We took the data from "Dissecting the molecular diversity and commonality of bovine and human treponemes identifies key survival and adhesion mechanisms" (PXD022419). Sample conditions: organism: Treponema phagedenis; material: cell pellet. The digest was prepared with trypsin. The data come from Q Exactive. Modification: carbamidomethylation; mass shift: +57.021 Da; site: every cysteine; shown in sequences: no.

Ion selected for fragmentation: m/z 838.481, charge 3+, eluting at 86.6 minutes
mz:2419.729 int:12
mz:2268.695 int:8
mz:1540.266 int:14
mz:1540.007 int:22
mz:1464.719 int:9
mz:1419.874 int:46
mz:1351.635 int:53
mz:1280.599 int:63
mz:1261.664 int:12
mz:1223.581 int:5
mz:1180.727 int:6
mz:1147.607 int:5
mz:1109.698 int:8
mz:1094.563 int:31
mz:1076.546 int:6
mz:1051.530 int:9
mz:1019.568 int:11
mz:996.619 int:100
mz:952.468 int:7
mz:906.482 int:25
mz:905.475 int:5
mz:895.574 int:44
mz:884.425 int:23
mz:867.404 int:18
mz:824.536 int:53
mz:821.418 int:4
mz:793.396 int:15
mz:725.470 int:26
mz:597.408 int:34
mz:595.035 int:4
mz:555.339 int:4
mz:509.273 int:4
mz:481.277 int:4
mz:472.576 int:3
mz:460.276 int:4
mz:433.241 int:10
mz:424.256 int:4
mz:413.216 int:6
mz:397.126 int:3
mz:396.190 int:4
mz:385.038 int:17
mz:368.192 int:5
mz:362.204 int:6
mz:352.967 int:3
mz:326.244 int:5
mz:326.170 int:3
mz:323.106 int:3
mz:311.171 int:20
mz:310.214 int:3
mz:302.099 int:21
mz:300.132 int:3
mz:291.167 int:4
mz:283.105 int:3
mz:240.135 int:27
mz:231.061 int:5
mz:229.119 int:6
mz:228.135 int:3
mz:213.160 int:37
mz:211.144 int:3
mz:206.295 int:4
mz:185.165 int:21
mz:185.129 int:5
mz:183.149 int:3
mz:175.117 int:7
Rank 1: QGNIIDGWPIPAAAITAVQPLVIR
Posterior probability: 99%
PTMs: none; Chemical formula: C116H189N31O31; Monoisotopic mass: 2512.4166 Da; Cleavages seen: 12 of 23; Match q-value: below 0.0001
Matched peaks: 175.117 [y1], 597.408 [y5], 725.470 [y6], 824.536 [y7], 895.574 [y8], 996.619 [y9], 1109.698 [y10], 1180.727 [y11], 1419.874 [y14], 300.132 [b3], 413.216 [b4], 884.425 [b8], 1094.563 [b10], 283.105 [b3-NH3], 396.190 [b4-NH3], 509.273 [b5-NH3], 867.404 [b8-NH3], 1076.546 [b10-H2O], 183.149 [internal-PI-CO], 185.129 [internal-AI], 211.144 [internal-PI], 228.135 [internal-NI], 229.119 [internal-ID], 240.135 [internal-PAA], 310.214 [internal-PLV], 311.171 [internal-PAAA], 424.256 [internal-PAAAI]
Further peaks fit a co-eluting peptide: VIIAGGDVDTFEEAIK (2+), giving 213.160 [b2], 326.244 [b3], 460.276 [y4], 952.468 [y8], 1051.530 [y9], 1223.581 [y11], 1280.599 [y12], 1351.635 [y13], 1464.719 [y14]